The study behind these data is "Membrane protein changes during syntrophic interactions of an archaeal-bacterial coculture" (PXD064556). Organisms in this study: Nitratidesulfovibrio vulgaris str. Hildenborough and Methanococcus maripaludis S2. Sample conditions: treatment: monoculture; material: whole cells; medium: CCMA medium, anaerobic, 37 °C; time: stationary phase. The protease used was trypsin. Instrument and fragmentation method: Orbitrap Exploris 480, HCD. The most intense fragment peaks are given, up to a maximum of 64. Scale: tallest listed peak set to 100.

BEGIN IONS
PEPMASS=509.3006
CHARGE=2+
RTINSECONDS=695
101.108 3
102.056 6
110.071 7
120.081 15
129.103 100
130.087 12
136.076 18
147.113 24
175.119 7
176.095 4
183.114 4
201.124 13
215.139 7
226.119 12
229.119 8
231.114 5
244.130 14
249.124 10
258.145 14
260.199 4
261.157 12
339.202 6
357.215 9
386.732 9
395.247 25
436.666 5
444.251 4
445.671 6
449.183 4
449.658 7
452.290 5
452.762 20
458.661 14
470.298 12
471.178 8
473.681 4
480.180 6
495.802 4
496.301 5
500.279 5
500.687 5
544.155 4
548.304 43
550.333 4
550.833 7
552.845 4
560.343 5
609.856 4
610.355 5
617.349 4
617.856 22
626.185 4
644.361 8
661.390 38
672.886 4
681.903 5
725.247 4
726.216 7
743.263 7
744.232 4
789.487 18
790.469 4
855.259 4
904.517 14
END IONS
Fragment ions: {"147.113": "y1", "261.157": "y2", "548.304": "y5", "661.390": "y6", "789.487": "y7", "395.247": "y7++", "904.517": "y8", "452.762": "y8++", "229.119": "b2", "357.215": "b3", "470.298": "b4", "644.361": "b6", "129.103": "y1-H2O", "130.087": "y1-NH3", "244.130": "y2-NH3", "444.251": "y4-NH3", "386.732": "y7-NH3++", "339.202": "b3-H2O", "452.290": "b4-H2O", "201.124": "a2", "101.108": "immonium K"}
Matches:
  LDKISSLNK (prob. 99%)
Intensity explained: 58% | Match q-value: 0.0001 | Organism: Methanococcus maripaludis | Order taken from the database: none